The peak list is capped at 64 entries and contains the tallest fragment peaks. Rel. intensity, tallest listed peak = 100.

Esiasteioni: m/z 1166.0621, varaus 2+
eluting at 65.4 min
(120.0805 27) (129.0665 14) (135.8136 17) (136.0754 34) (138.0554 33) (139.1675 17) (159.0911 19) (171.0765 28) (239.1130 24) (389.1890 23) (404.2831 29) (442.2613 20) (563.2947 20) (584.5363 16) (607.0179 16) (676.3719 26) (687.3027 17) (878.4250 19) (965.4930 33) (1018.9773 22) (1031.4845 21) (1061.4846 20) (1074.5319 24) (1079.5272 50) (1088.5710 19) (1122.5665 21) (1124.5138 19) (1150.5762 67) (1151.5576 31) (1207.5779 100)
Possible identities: {"HTGPGILSMANAGPNTNGSQFFI": "strong"}
Backbone bonds with an ion: 7 of 22 | Organism: Homo sapiens | Observed mass: 2330.110 Da | Specificity: one end was not made by the enzyme | Order taken from the database: H1-T2, G3-I6, S8-A10, P14-I23
Annotation:
239.1130 → b(2) +HT
563.2947 → b(6)
676.3719 → b(7) +L
965.4930 → b(10) +SMA
1079.5272 → b(11) +N
1150.5762 → b(12) +A
1207.5779 → b(13) +G
1122.5665 → a(12)
129.0665 → internal-AG
120.0805 → Imm-F

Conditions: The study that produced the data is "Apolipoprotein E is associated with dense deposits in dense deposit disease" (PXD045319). The specimen is from Homo sapiens. Recorded for this sample: material: laser-microdissected glomeruli (FFPE kidney biopsy). The digestion used trypsin.